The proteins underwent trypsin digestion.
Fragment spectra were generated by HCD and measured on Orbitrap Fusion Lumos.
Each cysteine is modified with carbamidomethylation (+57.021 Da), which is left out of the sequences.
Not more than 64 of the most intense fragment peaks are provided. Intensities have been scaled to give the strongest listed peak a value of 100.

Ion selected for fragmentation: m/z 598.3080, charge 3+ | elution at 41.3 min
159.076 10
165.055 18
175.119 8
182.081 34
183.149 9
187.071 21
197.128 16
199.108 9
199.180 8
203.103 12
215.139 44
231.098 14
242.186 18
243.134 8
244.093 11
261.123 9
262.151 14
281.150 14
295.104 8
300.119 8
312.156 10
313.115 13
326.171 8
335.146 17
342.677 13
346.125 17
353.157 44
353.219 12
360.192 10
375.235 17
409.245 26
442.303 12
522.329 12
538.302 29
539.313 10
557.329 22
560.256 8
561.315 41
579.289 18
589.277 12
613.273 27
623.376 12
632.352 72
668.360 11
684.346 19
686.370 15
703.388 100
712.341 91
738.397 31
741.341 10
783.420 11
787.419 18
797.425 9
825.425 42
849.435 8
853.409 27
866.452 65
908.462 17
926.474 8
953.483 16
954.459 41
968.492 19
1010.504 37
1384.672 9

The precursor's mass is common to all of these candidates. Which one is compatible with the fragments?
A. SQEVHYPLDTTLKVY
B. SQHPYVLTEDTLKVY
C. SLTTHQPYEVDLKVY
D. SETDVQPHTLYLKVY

(B)

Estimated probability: 99%
Peak annotations: 182.081 is y1; 281.150 is y2; 335.146 is b3-H2O; 346.125 is internal TED; 353.157 is b3; 360.192 is internal PYV; 409.245 is y3; 442.303 is internal TLKV; 522.329 is y4; 613.273 is b5; 623.376 is y5; 684.346 is a6; 712.341 is b6; 738.397 is y6; 797.425 is a7; 825.425 is b7; 849.435 is y7-H2O; 908.462 is b8-H2O; 926.474 is b8; 968.492 is y8; 1384.672 is b12